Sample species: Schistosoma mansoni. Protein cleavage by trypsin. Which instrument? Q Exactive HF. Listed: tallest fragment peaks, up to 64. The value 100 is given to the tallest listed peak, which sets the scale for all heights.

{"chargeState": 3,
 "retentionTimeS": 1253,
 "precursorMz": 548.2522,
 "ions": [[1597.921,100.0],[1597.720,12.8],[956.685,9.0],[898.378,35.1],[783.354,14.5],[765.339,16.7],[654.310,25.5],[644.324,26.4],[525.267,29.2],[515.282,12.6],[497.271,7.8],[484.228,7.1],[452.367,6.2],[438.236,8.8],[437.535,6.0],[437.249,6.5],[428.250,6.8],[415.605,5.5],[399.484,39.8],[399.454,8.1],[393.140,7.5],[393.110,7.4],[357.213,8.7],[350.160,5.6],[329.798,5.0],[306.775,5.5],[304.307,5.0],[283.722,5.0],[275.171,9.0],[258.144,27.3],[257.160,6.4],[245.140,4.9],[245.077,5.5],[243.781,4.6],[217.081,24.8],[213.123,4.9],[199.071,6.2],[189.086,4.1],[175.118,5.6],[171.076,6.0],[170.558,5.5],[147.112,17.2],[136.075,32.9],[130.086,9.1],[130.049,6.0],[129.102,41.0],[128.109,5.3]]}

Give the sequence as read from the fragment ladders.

The precursor's neutral mass is 1641.735 Da, given m/z 548.2522 and charge 3+.

y ions: C-terminus first, starting mass water plus a proton (19.018):
y1 147.112: +128.094 = K
y2 275.171: +128.059 = Q
y3 438.236: +163.065 = Y
y4 525.267: +87.031 = S
y5 654.310: +129.043 = E
y6 783.354: +129.044 = E
y7 898.378: +115.024 = D
Whole peptide (MH+) minus the last y ion: 744.36 = an unassigned stretch

The b ladder begins at 1.007 (a proton) and is read from the N-terminus:
b 357.213: +356.206 = an unassigned stretch
b 428.250: +71.037 = A
b 515.282: +87.032 = S
b 644.324: +129.042 = E

Joining the ladders at b 644.324 and y 898.378: 101.05 = T

Combined: <356.206>ASETDEESYQK. These steps give only the mass of each gap.

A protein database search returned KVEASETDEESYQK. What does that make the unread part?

Gap 356.206 -> KVE (356.206)
Total: 1641.737 Da calculated, 1641.735 Da from the precursor.

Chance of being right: 0.99
Assignments:
147.112: y1
275.171: y2
438.236: y3
525.267: y4
654.310: y5
783.354: y6
898.378: y7
357.213: b3
428.250: b4
515.282: b5
258.144: b5 2+
644.324: b6
129.102: y1-H2O
130.086: y1-NH3
257.160: y2-H2O
765.339: y6-H2O
497.271: b5-H2O
189.086: int. SE-CO
199.071: int. SE-H2O
217.081: int. SE
245.077: int. DE
136.075: immonium Y